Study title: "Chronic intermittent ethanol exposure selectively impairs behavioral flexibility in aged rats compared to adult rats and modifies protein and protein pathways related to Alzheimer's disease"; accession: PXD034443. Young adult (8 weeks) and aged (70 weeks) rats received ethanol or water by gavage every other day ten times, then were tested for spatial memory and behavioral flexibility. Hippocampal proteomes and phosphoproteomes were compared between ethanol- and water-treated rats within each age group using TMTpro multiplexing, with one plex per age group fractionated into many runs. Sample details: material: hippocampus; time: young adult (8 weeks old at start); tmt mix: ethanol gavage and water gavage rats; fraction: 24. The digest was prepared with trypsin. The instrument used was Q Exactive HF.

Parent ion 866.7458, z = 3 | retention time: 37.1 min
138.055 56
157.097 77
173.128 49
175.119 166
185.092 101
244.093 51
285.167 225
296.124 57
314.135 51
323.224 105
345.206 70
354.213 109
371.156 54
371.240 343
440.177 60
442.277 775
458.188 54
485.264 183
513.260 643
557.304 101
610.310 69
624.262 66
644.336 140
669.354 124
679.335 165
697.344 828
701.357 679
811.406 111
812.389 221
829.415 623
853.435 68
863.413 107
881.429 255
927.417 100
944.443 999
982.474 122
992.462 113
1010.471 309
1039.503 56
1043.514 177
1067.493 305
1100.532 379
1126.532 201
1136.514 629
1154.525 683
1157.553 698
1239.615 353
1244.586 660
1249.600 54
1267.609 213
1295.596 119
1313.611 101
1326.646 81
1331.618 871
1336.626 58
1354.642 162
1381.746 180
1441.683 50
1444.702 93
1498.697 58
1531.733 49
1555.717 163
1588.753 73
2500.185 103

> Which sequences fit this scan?
RQPMPSPSEGSLSSGGVDQGSDAPVR
How sure: high
Other possibilities: none

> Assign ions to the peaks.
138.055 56 none
157.097 77 internal-GV
173.128 49 none
175.119 166 y(1)
185.092 101 internal-PS
244.093 51 internal-DQ
285.167 225 b(2)
296.124 57 internal-PSE-H2O
314.135 51 internal-PSE
323.224 105 none
345.206 70 none
354.213 109 y(3)-NH3
371.156 54 internal-PSEG
371.240 343 y(3)
440.177 60 none
442.277 775 y(4)
458.188 54 internal-PSEGS
485.264 183 a(4)
513.260 643 b(4)
557.304 101 y(5)
610.310 69 b(5)
624.262 66 none
644.336 140 y(6)
669.354 124 a(6)
679.335 165 b(6)-H2O
697.344 828 b(6)
701.357 679 y(7)
811.406 111 y(8)-H2O
812.389 221 y(8)-NH3
829.415 623 y(8)
853.435 68 a(8)
863.413 107 b(8)-H2O
881.429 255 b(8)
927.417 100 y(9)-NH3
944.443 999 y(9)
982.474 122 a(9)
992.462 113 b(9)-H2O
1010.471 309 b(9)
1039.503 56 a(10)
1043.514 177 y(10)
1067.493 305 b(10)
1100.532 379 y(11)
1126.532 201 a(11)
1136.514 629 b(11)-H2O
1154.525 683 b(11)
1157.553 698 y(12)
1239.615 353 a(12)
1244.586 660 y(13)
1249.600 54 b(12)-H2O
1267.609 213 b(12)
1295.596 119 none
1313.611 101 y(14)-H2O
1326.646 81 a(13)
1331.618 871 y(14)
1336.626 58 b(13)-H2O
1354.642 162 b(13)
1381.746 180 none
1441.683 50 b(14)
1444.702 93 y(15)
1498.697 58 b(15)
1531.733 49 y(16)
1555.717 163 b(16)
1588.753 73 y(17)
2500.185 103 none

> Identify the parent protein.
Serine/threonine-protein kinase MRCK alpha (Cdc42bpa, O54874), residues 1659 to 1684.

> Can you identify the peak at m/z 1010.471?
For m/z 1010.471, the assignment is b(9): the first 9 residues (RQPMPSPSE), charge 1+.

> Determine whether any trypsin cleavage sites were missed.
It contains 1, located after R1.

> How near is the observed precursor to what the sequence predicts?
Theoretical m/z = 866.7453, thus error = +0.6 ppm.